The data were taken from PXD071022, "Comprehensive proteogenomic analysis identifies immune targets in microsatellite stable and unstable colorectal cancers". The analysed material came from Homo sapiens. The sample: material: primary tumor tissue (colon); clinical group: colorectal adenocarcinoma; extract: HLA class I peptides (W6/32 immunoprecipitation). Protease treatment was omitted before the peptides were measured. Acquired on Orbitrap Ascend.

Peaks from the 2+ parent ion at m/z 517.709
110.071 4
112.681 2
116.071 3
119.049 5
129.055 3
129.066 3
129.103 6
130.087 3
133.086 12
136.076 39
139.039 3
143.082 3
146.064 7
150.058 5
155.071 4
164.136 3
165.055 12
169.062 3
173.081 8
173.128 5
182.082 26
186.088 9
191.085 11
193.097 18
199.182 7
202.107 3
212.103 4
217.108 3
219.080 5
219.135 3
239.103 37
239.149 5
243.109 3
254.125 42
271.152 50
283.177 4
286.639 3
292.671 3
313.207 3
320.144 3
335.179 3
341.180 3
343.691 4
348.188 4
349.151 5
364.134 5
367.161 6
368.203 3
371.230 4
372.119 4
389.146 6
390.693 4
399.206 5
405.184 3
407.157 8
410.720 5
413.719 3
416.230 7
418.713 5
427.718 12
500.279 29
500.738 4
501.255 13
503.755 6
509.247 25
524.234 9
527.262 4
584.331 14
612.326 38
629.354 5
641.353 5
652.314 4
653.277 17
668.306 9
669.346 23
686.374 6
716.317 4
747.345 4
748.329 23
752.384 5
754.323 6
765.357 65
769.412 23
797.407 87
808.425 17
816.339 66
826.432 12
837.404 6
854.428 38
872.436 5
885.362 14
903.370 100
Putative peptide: MSYERSMM (prob. 99%)
Molecular formula: C41H67N11O14S3
Theoretical neutral mass: 1033.4031 Da
Intensity explained: 24%
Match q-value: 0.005
From protein: Protein SON (SON, P18583)
Neutral mass: 1033.403 Da
Order not shown by the fragments: R5-S6
Peak labels:
136.076	Y immonium
150.058	y1
191.085	a2
219.080	b2
364.134	b3-H2O
524.234	y4
653.277	y5
754.323	b6
816.339	y6
885.362	b7
903.370	y7